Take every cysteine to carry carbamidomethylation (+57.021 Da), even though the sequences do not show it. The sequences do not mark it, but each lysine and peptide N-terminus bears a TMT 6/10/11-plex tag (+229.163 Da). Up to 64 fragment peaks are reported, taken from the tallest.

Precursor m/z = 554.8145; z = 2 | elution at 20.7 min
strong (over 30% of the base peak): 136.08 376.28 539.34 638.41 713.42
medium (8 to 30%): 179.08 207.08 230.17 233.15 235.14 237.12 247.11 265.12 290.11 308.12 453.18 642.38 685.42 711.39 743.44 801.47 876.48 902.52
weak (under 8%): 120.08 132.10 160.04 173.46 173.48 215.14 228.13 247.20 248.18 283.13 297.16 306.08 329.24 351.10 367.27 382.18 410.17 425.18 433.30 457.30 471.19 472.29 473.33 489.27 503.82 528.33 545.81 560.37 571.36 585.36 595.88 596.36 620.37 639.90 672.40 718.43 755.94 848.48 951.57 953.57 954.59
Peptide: VQAGGAYTL (prob. 99%)
Modifications: only the fixed ones
Formula: C47[13C]4H82N11[15N]O15
Precursor error: +1.6 ppm
Explained intensity: 26%
Bonds covered: 8 of 8
From protein: Uncharacterized protein (CHLRE_06g257150v5, A8HY08)
Location: 63-71
Species: Chlamydomonas reinhardtii
Termini: one end was not made by the enzyme
Residues the ladder does not order: none
Fragment assignments: 132.10 y1 | 233.15 y2 | 329.24 b1 | 457.30 b2 | 528.33 b3 | 585.36 b4 | 642.38 b5 | 713.42 b6 | 876.48 b7 | 215.14 y2-18 | 685.42 a6 | 848.48 a7 | 545.81 precursor-18(2+) | 136.08 Y immonium | 230.17 whole tag

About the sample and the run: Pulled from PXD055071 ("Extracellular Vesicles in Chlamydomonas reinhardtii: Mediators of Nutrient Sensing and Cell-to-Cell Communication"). Origin (species): Chlamydomonas reinhardtii. Experimental condition: material: extracellular vesicles from culture medium. Proteins were proteolysed with trypsin. Fragmentation by HCD; spectra measured on Orbitrap Fusion.